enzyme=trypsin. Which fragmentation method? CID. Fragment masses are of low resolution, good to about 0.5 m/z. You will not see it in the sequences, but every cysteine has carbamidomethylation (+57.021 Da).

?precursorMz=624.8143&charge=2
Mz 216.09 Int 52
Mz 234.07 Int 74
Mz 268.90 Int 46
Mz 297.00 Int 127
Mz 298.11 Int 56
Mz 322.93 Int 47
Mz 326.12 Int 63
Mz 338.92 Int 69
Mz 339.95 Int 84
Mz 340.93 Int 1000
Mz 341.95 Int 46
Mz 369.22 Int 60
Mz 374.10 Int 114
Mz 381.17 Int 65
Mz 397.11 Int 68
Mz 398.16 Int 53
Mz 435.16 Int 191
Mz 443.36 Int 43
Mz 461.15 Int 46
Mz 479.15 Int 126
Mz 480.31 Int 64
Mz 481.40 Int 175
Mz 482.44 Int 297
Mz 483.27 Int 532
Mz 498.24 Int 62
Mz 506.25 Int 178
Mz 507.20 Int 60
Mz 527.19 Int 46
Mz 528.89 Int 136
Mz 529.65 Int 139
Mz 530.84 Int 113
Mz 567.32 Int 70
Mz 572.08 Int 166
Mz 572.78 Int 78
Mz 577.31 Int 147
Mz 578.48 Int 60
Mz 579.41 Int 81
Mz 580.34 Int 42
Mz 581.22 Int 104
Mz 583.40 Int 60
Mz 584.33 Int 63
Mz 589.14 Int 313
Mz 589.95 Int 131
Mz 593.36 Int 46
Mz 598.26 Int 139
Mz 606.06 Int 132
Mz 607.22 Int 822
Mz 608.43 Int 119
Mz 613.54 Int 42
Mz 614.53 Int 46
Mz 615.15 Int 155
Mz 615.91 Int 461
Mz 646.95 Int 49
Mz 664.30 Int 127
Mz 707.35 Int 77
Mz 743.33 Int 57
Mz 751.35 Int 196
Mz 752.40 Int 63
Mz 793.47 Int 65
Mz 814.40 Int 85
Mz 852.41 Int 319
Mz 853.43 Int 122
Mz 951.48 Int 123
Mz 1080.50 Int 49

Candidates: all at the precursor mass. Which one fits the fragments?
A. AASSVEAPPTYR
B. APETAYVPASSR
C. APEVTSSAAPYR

Answer: C
Count of matched b and y ions: 2 for A, 5 for B and 14 for C.

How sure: 99%
Fragment matches: b3 = 298.11 | a4 = 369.22 | b4 = 397.11 | y3 = 435.16 | b5 = 498.24 | y4 = 506.25 | y4+i = 507.20 | b6-H2O = 567.32 | y5 = 577.31 | y5+i = 578.48 | y11²⁺ = 589.14 | prec-H2O²⁺ = 615.91 | y6 = 664.30 | b8 = 743.33 | y7 = 751.35 | y7+i = 752.40 | b9 = 814.40 | y8 = 852.41 | y8+i = 853.43 | y9 = 951.48 | y10 = 1080.50